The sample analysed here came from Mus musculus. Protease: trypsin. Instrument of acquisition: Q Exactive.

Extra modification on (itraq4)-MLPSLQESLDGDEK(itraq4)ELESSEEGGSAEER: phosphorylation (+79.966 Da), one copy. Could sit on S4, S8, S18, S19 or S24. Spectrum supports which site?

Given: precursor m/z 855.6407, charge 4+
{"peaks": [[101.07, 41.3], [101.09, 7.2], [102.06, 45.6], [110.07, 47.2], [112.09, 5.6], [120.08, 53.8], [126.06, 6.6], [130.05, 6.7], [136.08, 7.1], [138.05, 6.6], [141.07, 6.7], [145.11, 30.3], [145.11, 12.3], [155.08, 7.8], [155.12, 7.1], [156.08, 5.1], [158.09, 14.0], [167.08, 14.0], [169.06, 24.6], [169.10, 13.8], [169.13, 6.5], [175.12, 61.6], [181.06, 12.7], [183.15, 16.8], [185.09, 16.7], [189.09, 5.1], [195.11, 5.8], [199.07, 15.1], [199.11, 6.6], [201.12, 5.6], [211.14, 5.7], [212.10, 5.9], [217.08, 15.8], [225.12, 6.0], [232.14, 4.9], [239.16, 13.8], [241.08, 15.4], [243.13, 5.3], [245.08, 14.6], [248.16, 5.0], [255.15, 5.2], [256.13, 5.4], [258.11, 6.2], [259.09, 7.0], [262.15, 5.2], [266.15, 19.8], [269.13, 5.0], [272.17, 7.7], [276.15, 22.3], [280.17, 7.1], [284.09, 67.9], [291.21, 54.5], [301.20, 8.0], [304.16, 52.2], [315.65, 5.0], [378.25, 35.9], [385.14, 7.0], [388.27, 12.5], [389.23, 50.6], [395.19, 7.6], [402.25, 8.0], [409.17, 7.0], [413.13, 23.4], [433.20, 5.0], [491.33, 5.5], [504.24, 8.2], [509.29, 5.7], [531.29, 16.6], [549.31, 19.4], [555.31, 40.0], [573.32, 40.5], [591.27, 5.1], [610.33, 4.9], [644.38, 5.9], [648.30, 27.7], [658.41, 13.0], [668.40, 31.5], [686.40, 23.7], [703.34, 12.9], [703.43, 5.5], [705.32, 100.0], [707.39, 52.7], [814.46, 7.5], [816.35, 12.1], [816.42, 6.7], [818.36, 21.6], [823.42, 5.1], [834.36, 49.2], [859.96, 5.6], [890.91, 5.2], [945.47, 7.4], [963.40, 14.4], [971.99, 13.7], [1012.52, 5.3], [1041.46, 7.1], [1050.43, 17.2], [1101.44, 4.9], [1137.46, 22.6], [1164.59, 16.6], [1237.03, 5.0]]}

The peptide is (itraq4)-MLPSLQES(ph)LDGDEK(itraq4)ELESSEEGGSAEER; the site is S8. The modification must be on S8, not on S4, to fit b4 at 573.32, b5 at 686.40 and b6 at 814.46. On the basis of y15²⁺ at 890.91, y18²⁺ at 1041.46 and y11 at 1137.46, the site that fits is S8, not S18. Evidence: y18²⁺ at 1041.46, y10 at 1050.43 and y11 at 1137.46. Fits S8. Does not fit S19.

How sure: 0.99
Fragment annotation: 101.07 (imm. Q), 102.06 (imm. E), 112.09 (imm. R-NH3), 145.11 (whole tag), 158.09 (y1-NH3), 175.12 (y1), 248.16 (a1), 276.15 (b1), 304.16 (y2), 315.65 (y6-H2O²⁺), 389.23 (b2), 409.17 (y8-NH3²⁺), 433.20 (y3), 504.24 (y4), 531.29 (int EK(itraq4)E), 555.31 (b4-H2O), 573.32 (b4), 591.27 (y5), 648.30 (y6), 658.41 (a5), 668.40 (b5-H2O), 686.40 (b5), 705.32 (y7), 814.46 (b6), 816.35 (y8-H2O), 834.36 (y8), 890.91 (y15²⁺), 963.40 (y9), 971.99 (b15-H3PO4²⁺), 1012.52 (b8-H3PO4), 1041.46 (y18²⁺), 1050.43 (y10), 1137.46 (y11)